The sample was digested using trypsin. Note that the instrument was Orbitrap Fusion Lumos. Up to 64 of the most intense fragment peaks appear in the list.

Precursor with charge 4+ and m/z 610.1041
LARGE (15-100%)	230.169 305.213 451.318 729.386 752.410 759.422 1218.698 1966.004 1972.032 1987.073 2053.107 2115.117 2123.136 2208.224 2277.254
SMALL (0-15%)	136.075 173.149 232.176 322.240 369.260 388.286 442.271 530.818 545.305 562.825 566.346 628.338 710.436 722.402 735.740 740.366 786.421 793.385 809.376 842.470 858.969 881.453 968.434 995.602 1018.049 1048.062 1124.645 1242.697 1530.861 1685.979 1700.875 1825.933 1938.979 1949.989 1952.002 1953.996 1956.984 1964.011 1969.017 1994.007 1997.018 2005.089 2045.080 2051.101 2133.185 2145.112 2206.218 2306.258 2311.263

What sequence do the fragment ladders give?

Neutral mass 2436.387 Da (precursor m/z 610.1041, 4+).

From the C-terminus, the y series, with water plus one proton (19.018) as its origin:
y1 451.318: +432.300 = K(+304.21)
y2 566.346: +115.028 = D
y(n) 752.410: +186.064 = a gap that may be W, or A + D, or E + G (this step gives no order)
y(n) 881.453: +129.043 = E
y(n) 1700.875: +819.422 = a stretch of undetermined residues
Whole peptide (MH+) minus the last y ion: 736.52 = K(+304.21) with the terminal +304.21

b series from the N-terminal end, starting value H+ (1.007):
b(n) 995.602: +994.595 = a stretch of undetermined residues
b(n) 1124.645: +129.043 = E
b(n) 1685.979: +561.334 = a gap that may be E + K(+304.21) (this step gives no order)
b(n) 1987.073: +301.094 = a gap that may be D + W (this step gives no order)
From the final b ion to the whole peptide (MH+ minus water): 432.31 = K(+304.21)

The complement of y 1700.875 lies 258.08 from b 995.602: possibly E + E
The complement of y 881.453 lies 432.30 from b 1124.645: K(+304.21)

These singly charged ions give only part of the sequence: (tmtpro)-K(tmtpro)[gap 258.08]EK(tmtpro)E[gap 186.064]DK(tmtpro).

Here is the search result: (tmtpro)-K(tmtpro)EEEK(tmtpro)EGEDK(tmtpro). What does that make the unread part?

258.08 = EE (calculated 258.085)
186.064 = GE (calculated 186.064)
Calculated mass 2436.385 Da; observed 2436.387 Da.

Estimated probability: 0.99
Annotated peaks: {"y1": 451.318, "y2": 566.346, "y4": 752.410, "y5": 881.453, "y8 2+": 786.421, "y9": 1700.875, "b1 2+": 369.260, "b3": 995.602, "b4": 1124.645, "b4 2+": 562.825, "b6": 1685.979, "b9": 1987.073, "cleaved tag": 305.213}